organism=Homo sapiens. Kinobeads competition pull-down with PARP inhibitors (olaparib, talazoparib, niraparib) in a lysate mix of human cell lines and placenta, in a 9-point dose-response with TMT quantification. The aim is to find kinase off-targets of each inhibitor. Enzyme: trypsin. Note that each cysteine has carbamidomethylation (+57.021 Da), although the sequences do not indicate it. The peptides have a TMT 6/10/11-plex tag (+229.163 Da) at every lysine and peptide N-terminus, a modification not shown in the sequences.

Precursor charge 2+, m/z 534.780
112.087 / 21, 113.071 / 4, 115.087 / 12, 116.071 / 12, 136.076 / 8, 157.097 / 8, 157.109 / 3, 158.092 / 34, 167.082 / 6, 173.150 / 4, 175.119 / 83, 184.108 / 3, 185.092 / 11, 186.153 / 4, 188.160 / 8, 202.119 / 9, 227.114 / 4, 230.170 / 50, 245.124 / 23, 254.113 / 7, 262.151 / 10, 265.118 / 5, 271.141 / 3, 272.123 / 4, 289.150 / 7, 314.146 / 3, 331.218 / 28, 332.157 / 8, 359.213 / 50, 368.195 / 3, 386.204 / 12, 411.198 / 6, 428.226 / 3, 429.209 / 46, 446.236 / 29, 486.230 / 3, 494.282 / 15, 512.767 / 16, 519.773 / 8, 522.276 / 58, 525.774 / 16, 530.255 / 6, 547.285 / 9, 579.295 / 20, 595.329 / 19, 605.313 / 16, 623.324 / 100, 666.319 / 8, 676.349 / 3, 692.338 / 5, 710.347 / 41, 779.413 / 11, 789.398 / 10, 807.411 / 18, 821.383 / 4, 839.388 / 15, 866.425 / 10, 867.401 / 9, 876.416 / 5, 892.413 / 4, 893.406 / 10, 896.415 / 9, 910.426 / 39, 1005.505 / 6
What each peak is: 175.119 y1+ +R | 262.151 y2+ +S | 446.236 y4+ +PS | 547.285 y5+ +T | 710.347 y6+ +Y | 359.213 b1+ +E | 522.276 b2+ +Y | 623.324 b3+ +T | 807.411 b5+ +PS | 157.109 y1-H2O+ | 158.092 y1-NH3+ | 245.124 y2-NH3+ | 332.157 y3-NH3+ | 428.226 y4-H2O+ | 429.209 y4-NH3+ | 530.255 y5-NH3+ | 692.338 y6-H2O+ | 605.313 b3-H2O+ | 789.398 b5-H2O+ | 331.218 a1+ | 494.282 a2+ | 595.329 a3+ | 779.413 a5+ | 525.774 parent-H2O++ | 157.097 int. PS-CO | 167.082 int. PS-H2O | 185.092 int. PS | 254.113 int. PSS-H2O | 265.118 int. YT | 272.123 int. PSS | 112.087 Imm-R-NH3 | 136.076 Imm-Y | 230.170 tag ion
Assignment: EYTPSSR (confident)
Backbone bonds with an ion: 5 of 6
Organism: Homo sapiens
Residues whose order the peaks leave open: P4-S5